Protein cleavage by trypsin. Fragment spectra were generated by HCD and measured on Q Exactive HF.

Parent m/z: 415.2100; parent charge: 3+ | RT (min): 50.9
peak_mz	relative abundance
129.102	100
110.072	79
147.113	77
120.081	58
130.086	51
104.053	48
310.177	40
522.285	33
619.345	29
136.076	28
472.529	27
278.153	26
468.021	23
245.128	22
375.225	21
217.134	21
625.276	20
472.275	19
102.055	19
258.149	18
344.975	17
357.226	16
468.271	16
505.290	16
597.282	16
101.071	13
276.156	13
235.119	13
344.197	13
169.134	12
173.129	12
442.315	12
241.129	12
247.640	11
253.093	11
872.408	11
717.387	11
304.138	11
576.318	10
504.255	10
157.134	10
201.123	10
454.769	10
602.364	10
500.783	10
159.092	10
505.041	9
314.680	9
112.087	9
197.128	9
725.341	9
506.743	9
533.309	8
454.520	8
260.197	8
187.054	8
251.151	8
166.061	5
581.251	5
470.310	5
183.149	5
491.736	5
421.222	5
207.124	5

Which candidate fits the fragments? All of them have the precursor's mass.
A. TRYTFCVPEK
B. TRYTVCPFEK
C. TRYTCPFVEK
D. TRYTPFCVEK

TRYTCPFVEK, option C.

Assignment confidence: very high
Peak labels: y1-H2O = 129.102, y1 = 147.113, imm. F = 120.081, y1-NH3 = 130.086, y5++ = 310.177, y5 = 619.345, imm. Y = 136.076, y3 = 375.225, b5 = 625.276, imm. E = 102.055, y2-H2O = 258.149, a5 = 597.282, y2 = 276.156, internal-PFV = 344.197, b2-NH3 = 241.129, b5-H2O++ = 304.138, b4-H2O = 504.255, imm. R-NH3 = 112.087, b3 = 421.222